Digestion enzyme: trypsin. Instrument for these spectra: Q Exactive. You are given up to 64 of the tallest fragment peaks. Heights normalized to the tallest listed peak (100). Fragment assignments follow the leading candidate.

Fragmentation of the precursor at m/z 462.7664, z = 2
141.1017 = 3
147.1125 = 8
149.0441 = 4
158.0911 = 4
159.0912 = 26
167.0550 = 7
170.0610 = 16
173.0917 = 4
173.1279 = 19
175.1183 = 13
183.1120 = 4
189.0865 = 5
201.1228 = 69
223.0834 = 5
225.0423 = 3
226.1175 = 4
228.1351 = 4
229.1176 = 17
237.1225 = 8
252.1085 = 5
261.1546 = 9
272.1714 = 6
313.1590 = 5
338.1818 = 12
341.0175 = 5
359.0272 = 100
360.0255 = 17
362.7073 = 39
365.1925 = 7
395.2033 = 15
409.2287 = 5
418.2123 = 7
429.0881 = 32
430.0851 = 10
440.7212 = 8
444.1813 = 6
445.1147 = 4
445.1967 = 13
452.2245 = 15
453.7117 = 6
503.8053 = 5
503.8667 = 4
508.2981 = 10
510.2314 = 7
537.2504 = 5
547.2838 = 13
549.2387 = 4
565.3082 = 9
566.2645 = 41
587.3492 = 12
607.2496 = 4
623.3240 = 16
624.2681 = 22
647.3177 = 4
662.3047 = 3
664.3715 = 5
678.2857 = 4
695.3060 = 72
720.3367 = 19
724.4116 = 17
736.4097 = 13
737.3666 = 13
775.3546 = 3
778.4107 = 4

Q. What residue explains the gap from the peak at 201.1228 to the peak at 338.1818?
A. The separation is 137.0590, consistent with histidine (H) at residue mass 137.0589.

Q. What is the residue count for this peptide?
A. Length: 8 residues.

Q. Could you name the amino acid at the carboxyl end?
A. Lysine, K.

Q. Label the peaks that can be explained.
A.
| m/z | ion |
|---|---|
| 201.12 | b2 |
| 362.71 | y6^2 |
| 173.13 | a2 |
| 724.41 | y6 |
| 452.22 | b4 |
| 338.18 | b3 |
| 587.35 | y5 |
| 261.15 | y2 |
| 565.31 | b5 |
| 147.11 | y1 |
| 365.19 | IHN internal |
| 664.37 | b6 |
| 183.11 | b2-H2O |

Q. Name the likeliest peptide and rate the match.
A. SIHNLVNK, 0.99